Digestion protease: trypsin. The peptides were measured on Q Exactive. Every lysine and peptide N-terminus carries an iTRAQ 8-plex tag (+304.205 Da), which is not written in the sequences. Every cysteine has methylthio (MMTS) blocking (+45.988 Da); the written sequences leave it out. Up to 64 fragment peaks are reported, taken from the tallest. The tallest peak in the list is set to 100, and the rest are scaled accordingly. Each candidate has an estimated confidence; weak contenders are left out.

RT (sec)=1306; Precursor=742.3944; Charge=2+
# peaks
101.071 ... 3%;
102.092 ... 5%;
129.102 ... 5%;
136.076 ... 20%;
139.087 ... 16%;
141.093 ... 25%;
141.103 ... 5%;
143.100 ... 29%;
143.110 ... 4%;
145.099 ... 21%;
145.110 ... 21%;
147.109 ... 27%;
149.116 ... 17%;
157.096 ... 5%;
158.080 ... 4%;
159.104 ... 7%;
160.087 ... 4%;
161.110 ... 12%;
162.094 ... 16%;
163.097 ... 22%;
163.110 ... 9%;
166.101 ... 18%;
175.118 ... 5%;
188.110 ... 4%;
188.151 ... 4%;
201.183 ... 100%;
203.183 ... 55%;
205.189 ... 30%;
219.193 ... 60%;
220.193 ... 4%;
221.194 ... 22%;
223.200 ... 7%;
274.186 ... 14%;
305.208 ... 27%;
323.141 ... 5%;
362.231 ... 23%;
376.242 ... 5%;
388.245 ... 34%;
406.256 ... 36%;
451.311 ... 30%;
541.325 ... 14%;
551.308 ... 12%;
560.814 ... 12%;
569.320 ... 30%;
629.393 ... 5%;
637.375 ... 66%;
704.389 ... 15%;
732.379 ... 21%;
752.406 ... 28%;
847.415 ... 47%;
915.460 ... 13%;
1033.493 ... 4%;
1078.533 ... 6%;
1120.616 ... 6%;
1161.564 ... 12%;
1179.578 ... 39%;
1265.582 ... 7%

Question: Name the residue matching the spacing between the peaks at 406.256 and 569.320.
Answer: The gap comes to 163.064. The residue that fits is tyrosine (Y), residue mass 163.063.

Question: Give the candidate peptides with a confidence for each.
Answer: TYYN[Deamidated]GEK - 98%

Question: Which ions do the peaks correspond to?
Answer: 136.076 is Imm-Y, 305.208 is cleaved tag, 406.256 is b1+, 451.311 is y1+, 541.325 is a2+, 551.308 is b2-H2O+, 569.320 is b2+, 637.375 is y3+, 704.389 is a3+, 732.379 is b3+, 752.406 is y4+, 847.415 is b4+, 915.460 is y5+, 1033.493 is b6+, 1078.533 is y6+